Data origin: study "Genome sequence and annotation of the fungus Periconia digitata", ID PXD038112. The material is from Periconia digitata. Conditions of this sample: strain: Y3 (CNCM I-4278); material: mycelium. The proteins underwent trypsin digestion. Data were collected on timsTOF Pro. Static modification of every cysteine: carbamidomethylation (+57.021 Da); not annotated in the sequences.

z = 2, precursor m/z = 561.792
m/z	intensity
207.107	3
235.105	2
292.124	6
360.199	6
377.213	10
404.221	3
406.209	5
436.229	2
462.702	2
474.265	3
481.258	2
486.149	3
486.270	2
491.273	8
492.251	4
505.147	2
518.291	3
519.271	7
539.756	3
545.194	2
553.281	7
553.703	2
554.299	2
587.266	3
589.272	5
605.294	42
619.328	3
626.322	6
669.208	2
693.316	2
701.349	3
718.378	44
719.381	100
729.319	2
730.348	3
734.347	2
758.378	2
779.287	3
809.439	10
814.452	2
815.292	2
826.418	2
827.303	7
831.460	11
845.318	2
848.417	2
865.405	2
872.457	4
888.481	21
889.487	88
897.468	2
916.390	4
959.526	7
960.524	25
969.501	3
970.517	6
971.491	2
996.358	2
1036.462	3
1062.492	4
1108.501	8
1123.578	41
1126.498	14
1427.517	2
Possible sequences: {"YAGIINSTAGR": "99%"}
PTMs: none | Chemical formula: C48H79N15O16 | Calculated mass: 1121.5829 Da | Matched intensity: 26% | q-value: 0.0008 | Protein's organism: Periconia digitata | Measured neutral mass: 1121.569 Da | Peptide ends: one end was not made by the enzyme | Order not shown by the fragments: N6-S7, T8-R11
Fragment matches: 235.105 b2; 292.124 b3; 404.221 y4; 436.229 y9-NH3²⁺; 518.291 b5; 553.281 precursor-NH3²⁺; 605.294 y6; 701.349 b7-H2O; 718.378 y7; 831.460 y8; 888.481 y9; 959.526 y10